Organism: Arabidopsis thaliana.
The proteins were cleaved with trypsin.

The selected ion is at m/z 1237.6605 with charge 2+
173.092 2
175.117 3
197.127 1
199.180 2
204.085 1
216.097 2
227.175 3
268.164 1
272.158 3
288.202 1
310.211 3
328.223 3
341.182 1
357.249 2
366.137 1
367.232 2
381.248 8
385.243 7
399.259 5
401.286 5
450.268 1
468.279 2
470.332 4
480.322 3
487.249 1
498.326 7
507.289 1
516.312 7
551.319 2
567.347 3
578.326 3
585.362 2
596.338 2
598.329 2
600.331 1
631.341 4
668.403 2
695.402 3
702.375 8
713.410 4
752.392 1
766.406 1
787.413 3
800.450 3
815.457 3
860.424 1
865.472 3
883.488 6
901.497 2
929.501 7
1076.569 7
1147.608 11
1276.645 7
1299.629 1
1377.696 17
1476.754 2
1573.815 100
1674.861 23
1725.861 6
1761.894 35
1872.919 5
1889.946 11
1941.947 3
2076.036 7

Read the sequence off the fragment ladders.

The uncharged mass of the precursor at m/z 1237.6605 (2+) is 2473.306 Da.

y ladder, read from the C-terminal end, beginning with water plus a proton (19.018):
y1 175.117: +156.099 = R
y2 288.202: +113.085 = L/I
y3 401.286: +113.084 = L/I
y4 516.312: +115.026 = D
y5 631.341: +115.029 = D
y6 702.375: +71.034 = A
y7 815.457: +113.082 = L/I
y8 929.501: +114.044 = N
y9 1076.569: +147.068 = F
y10 1147.608: +71.039 = A
y11 1276.645: +129.037 = E
y12 1377.696: +101.051 = T
y13 1476.754: +99.058 = V
y14 1573.815: +97.061 = P
y15 1674.861: +101.046 = T
y16 1761.894: +87.033 = S
y17 1889.946: +128.052 = Q
y? 2076.036: +186.090 = possibly W, or S + V
What is left from the last y ion to MH+: 398.28 = an unresolved gap

Reading the b ions from the N-terminus, with a proton (1.007) as the start:
b2 227.175: +226.168 = maybe L/I + L/I
b3 328.223: +101.048 = T
b4 399.259: +71.036 = A
b5 498.326: +99.067 = V
b6 585.362: +87.036 = S
b7 713.410: +128.048 = Q
b8 800.450: +87.040 = S
b9 901.497: +101.047 = T

Reading, N- to C-terminus: <gap 226.168>TAVSQSTPVTEAFNLADDLLR (unresolved stretches are given as masses). Each L may be isoleucine.

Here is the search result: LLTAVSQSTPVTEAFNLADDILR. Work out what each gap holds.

- LL: calculated 226.168, observed 226.168
Total: 2473.306 Da calculated, 2473.306 Da from the precursor.

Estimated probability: 99%
Peaks accounted for: 173.092 (int(TA)), 175.117 (y1+), 197.127 (int(PV)), 199.180 (a2+), 216.097 (int(SQ)), 227.175 (b2+), 272.158 (int(TAV)), 288.202 (y2+), 310.211 (b3-H2O+), 328.223 (b3+), 381.248 (b4-H2O+), 385.243 (int(LTAV)), 399.259 (b4+), 401.286 (y3+), 470.332 (a5+), 480.322 (b5-H2O+), 498.326 (b5+), 516.312 (y4+), 567.347 (b6-H2O+), 585.362 (b6+), 631.341 (y5+), 695.402 (b7-H2O+), 702.375 (y6+), 713.410 (b7+), 787.413 (y14++), 800.450 (b8+), 815.457 (y7+), 883.488 (b9-H2O+), 901.497 (b9+), 929.501 (y8+), 1076.569 (y9+), 1147.608 (y10+), 1276.645 (y11+), 1377.696 (y12+), 1476.754 (y13+), 1573.815 (y14+), 1674.861 (y15+), 1761.894 (y16+), 1872.919 (y17-NH3+), 1889.946 (y17+), 2076.036 (y19+)